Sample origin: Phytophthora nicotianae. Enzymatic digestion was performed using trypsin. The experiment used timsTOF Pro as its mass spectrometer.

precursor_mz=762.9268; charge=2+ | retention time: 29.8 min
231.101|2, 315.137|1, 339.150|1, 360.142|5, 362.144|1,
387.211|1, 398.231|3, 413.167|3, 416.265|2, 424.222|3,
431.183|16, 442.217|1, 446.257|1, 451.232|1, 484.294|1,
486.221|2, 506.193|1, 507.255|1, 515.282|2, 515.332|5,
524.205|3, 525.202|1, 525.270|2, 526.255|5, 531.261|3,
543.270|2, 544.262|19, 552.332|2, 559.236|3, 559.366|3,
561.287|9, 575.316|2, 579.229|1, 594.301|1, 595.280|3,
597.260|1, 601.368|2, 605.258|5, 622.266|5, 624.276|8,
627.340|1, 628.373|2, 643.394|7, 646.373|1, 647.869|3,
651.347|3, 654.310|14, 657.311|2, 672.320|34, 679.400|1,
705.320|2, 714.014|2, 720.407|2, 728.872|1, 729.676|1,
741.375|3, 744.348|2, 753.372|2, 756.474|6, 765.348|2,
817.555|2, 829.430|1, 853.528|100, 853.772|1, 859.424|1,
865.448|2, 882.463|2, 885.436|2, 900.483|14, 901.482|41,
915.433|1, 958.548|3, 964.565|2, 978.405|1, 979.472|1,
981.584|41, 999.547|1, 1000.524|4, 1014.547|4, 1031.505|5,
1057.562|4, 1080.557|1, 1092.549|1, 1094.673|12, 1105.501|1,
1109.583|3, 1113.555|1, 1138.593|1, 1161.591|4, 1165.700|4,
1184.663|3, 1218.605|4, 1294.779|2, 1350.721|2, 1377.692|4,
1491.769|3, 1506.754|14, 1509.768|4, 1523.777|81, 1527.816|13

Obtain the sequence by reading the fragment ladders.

Since the precursor at m/z 762.9268 has charge 2+, its neutral mass is 1523.839 Da.

y-ion ladder, read starting at the C-terminus, from H2O plus a proton (19.018):
y ion 416.265: +397.247 = a stretch that the mass alone does not identify
y ion 515.332: +99.067 = V
y ion 643.394: +128.062 = Q
y ion 756.474: +113.080 = L/I
y ion 853.528: +97.054 = P
y ion 981.584: +128.056 = Q
y ion 1094.673: +113.089 = L/I
y ion 1165.700: +71.027 = A
Taking the last y ion from MH+ leaves 359.15 = a stretch that the mass alone does not identify

Stepping through the b ions from the N-terminus, beginning from a proton (1.007):
b2 231.101: +230.094 = a gap that could be E + T, or M + V
b3 360.142: +129.041 = E
b4 431.183: +71.041 = A
b5 544.262: +113.079 = L/I
b6 672.320: +128.058 = Q
b8 882.463: +210.143 = a gap that could be L/I + P
b10 1109.583: +227.120 = a gap that could be A + R, or L/I + N, or Q + V
b12 1350.721: +241.138 = a gap that could be L/I + Q
Spacing between the final b ion and MH+ minus water: 156.11 = R

From these steps alone: [230.094 Da]EALQPLQV[241.138 Da]R. L is written for L/I.

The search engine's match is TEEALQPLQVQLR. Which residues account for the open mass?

230.094 = TE (calculated 230.090)
241.138 = QL (calculated 241.143)
The whole peptide comes to 1523.831 Da, against 1523.839 measured.

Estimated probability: 0.99
Peak assignments:
mz,ion
231.101,b2
360.142,b3
413.167,b4-H2O
416.265,y3
431.183,b4
515.332,y4
526.255,b5-H2O
544.262,b5
643.394,y5
647.869,y11 2+
654.310,b6-H2O
672.320,b6
756.474,y6
853.528,y7
882.463,b8
964.565,y8-NH3
981.584,y8
1092.549,b10-NH3
1094.673,y9
1109.583,b10
1165.700,y10
1350.721,b12